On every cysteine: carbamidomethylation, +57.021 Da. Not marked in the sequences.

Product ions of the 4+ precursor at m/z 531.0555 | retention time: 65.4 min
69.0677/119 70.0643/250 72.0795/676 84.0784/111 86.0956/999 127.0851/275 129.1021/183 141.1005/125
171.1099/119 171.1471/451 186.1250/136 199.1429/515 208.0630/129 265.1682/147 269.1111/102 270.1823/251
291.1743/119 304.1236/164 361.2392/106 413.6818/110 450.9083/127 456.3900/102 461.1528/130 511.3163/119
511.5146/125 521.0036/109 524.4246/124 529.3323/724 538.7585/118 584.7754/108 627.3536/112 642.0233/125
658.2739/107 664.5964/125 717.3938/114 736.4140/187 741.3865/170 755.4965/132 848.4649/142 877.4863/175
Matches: {"VVAVGPGATDRDGK(+43.01)LIPATLK": "speculative, 35%"}
Precursor neutral mass: 2120.193 Da
Assignments:
69.0677/119(none) 70.0643/250(P immonium) 72.0795/676(V immonium) 84.0784/111(none) 86.0956/999(L/I immonium) 127.0851/275(none) 129.1021/183(y1-H2O) 141.1005/125(none)
171.1099/119(internal VA) 171.1471/451(a2) 186.1250/136(none) 199.1429/515(b2) 208.0630/129(none) 265.1682/147(y5(2+)) 269.1111/102(none) 270.1823/251(b3)
291.1743/119(none) 304.1236/164(none) 361.2392/106(y3) 413.6818/110(none) 450.9083/127(none) 456.3900/102(none) 461.1528/130(none) 511.3163/119(y5-H2O)
511.5146/125(none) 521.0036/109(none) 524.4246/124(none) 529.3323/724(y5) 538.7585/118(none) 584.7754/108(none) 627.3536/112(none) 642.0233/125(none)
658.2739/107(none) 664.5964/125(none) 717.3938/114(none) 736.4140/187(none) 741.3865/170(none) 755.4965/132(y7) 848.4649/142(y16(2+)) 877.4863/175(none)

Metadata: Material from Morus alba was analysed. Sample conditions: material: suspension culture cells; extract: total protein, phenol extraction, tryptic digest. Protein digestion was performed with trypsin. Tandem mass spectra were obtained on 6550 iFunnel Q-TOF LC/MS by means of CID fragmentation.